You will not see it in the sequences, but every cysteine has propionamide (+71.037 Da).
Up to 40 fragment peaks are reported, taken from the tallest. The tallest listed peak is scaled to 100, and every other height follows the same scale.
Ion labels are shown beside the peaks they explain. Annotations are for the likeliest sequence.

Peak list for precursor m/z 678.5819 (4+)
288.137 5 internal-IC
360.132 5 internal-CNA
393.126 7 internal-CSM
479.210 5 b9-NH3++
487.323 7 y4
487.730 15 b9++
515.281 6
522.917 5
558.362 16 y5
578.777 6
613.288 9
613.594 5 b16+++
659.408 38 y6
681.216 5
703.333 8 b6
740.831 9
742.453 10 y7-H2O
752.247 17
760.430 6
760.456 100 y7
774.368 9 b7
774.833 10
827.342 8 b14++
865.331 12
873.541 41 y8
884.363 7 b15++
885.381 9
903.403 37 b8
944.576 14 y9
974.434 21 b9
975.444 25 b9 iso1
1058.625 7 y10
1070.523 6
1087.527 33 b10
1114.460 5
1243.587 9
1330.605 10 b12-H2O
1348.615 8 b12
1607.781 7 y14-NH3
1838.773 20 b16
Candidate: KKTDDDAEAICSMCNALTTAQIVK [99%]
Bonds covered: 13 of 23; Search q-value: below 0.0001; Protein: Unconventional myosin-Va (MYO5A, Q9Y4I1); Measured neutral mass: 2710.298 Da; Order taken from the database: K1-D6, C11-S12, M13-C14, Q21-K24

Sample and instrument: The sample originates from Homo sapiens. Sample conditions: material: cerebral cortex; clinical group: Alzheimer disease; extract: sarkosyl-insoluble fraction. The sample was digested using trypsin. Mass spectrometer used: timsTOF Pro.